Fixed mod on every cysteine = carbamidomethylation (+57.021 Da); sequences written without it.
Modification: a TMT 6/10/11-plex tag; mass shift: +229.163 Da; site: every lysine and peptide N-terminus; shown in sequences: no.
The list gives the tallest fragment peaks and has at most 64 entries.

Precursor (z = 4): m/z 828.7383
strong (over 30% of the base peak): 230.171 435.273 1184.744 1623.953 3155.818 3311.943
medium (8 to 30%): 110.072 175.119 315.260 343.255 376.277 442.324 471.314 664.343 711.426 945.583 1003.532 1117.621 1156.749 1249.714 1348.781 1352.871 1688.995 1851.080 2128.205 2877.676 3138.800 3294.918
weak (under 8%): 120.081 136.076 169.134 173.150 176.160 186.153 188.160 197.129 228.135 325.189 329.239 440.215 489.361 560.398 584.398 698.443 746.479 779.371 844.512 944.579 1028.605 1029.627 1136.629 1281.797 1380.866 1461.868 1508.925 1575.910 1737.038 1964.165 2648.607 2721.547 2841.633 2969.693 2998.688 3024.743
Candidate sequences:
1. LQLNEKPVQDLNIVLKDNDFLR (confidence 0.99)
Chemical formula: C141[13C]12H254N35[15N]3O42 | Calculated mass: 3310.9221 Da | Mass error: +0.6 ppm | Share of listed intensity explained: 71% | Cleavages seen: 19 of 21 | From protein: Pseudouridylate synthase RPUSD2 (RPUSD2, Q8IZ73) | Residues: 187-208 | Precursor neutral mass: 3310.924 Da | Order not fixed by the main ion series: E5-K6, N18-D19
Fragment assignments:
mz,ion
175.119,y(1)+
435.273,y(3)+
664.343,y(5)+
779.371,y(6)+
1136.629,y(7)+
1249.714,y(8)+
1348.781,y(9)+
1461.868,y(10)+
1575.910,y(11)+
1688.995,y(12)+
2128.205,y(16)+
2841.633,y(20)+
2969.693,y(21)+
343.255,b(1)+
471.314,b(2)+
584.398,b(3)+
698.443,b(4)+
1184.744,b(6)+
1281.797,b(7)+
1380.866,b(8)+
1508.925,b(9)+
1623.953,b(10)+
1737.038,b(11)+
1851.080,b(12)+
1964.165,b(13)+
2648.607,b(17)+
2877.676,b(19)+
3024.743,b(20)+
315.260,a(1)+
1156.749,a(6)+
1352.871,a(8)+
3311.943,parent+
169.134,internal PV-CO
197.129,internal PV
228.135,internal LN
325.189,internal PVQ
440.215,internal PVQD
120.081,imm(F)
230.171,tag ion

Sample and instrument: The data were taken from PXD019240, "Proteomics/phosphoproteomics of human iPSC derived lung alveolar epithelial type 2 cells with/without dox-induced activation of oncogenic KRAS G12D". Sample from Homo sapiens. Sample conditions: strain: iPSC line with NKX2-1 GFP and SFTPC tdTomato reporters; material: iPSC-derived alveolar epithelial type 2 cells; genotype: doxycycline-inducible KRAS G12D in AAVS1; extract: whole proteome; tmt mix: doxycycline vs vehicle. The peptides result from digestion with trypsin. Measurements were performed with Q Exactive HF-X as the instrument. These are deconvoluted peaks, so an ion of higher charge, the precursor included, can appear at its 1+ m/z.